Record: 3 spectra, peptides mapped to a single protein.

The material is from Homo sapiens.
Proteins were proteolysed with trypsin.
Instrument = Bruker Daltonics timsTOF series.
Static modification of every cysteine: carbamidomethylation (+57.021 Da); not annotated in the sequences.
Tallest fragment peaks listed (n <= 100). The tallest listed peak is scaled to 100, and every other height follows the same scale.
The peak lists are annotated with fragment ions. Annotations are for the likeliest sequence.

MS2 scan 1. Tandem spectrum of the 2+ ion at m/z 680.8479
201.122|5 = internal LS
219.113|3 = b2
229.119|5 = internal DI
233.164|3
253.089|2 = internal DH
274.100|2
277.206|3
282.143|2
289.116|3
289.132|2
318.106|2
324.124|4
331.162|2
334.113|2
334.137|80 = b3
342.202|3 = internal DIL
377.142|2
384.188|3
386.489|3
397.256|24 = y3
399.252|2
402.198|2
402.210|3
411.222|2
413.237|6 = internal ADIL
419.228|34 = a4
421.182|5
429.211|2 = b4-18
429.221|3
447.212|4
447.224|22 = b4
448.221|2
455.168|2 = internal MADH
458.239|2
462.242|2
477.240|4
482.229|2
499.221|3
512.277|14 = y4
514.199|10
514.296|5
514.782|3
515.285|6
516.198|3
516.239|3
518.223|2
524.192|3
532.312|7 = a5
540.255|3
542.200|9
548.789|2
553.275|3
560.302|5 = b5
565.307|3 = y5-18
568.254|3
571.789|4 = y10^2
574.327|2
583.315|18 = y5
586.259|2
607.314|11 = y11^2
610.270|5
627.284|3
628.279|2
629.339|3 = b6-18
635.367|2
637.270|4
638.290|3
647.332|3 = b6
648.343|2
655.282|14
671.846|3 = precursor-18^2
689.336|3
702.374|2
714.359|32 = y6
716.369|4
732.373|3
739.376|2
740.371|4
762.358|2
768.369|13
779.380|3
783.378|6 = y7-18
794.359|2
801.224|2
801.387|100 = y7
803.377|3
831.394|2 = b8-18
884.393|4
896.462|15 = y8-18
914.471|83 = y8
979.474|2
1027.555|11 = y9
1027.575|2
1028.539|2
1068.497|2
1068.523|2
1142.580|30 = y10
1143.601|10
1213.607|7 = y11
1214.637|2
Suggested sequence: FADILSMADHLK (prob. 0.99)

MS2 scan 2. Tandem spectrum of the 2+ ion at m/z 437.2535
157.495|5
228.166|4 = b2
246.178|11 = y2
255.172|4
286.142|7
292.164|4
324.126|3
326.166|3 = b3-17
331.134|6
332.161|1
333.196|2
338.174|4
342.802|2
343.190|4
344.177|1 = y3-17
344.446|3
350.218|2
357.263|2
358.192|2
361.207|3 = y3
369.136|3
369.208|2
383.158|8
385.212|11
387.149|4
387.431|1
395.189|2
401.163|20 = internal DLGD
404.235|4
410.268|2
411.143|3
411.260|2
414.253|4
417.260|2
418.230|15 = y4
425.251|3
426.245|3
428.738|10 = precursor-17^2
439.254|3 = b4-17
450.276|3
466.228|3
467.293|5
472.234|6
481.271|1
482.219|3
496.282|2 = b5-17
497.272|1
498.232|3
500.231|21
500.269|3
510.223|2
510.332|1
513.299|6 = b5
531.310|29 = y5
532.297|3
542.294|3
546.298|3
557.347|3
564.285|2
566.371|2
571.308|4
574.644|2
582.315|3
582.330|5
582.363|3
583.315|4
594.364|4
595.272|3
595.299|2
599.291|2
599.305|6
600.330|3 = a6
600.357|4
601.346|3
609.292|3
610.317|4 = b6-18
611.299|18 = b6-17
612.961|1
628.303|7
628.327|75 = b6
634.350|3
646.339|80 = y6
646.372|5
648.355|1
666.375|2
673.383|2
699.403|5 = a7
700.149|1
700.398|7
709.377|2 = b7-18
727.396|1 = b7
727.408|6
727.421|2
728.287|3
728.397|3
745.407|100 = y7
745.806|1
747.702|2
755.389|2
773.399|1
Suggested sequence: KVDLGDVK (prob. 0.99)

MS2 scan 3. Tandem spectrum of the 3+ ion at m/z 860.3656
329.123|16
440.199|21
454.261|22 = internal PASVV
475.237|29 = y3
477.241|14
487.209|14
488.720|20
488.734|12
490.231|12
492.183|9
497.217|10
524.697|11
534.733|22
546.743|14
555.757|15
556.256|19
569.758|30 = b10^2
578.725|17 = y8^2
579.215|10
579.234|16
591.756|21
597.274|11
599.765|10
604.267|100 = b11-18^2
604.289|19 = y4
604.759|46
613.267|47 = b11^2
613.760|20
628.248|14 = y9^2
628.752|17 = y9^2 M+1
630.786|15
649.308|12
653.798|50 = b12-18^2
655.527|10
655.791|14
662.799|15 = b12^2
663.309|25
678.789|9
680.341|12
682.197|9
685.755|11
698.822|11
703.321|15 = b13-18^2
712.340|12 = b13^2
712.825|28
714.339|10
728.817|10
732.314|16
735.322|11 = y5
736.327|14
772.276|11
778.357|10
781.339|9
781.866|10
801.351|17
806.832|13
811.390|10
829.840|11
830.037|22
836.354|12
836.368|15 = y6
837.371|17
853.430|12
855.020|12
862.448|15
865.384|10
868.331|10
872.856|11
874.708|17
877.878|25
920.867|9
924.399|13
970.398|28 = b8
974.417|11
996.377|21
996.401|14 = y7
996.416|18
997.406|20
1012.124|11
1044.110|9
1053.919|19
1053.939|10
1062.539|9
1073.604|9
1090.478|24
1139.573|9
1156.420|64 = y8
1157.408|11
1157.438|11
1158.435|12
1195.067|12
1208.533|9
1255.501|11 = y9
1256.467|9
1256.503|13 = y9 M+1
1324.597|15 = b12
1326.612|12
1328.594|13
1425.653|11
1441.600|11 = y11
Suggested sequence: VAEHLEMCPASVVCCTMEWNR (prob. 0.99)

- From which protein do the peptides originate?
  F-box only protein 30 (FBXO30, Q8TB52).

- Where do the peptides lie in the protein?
  VAEHLEMCPASVVCCTMEWNR (76-96), KVDLGDVK (369-376), FADILSMADHLK (694-705).

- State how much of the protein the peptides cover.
  A total of 41 of 745 residues (6%).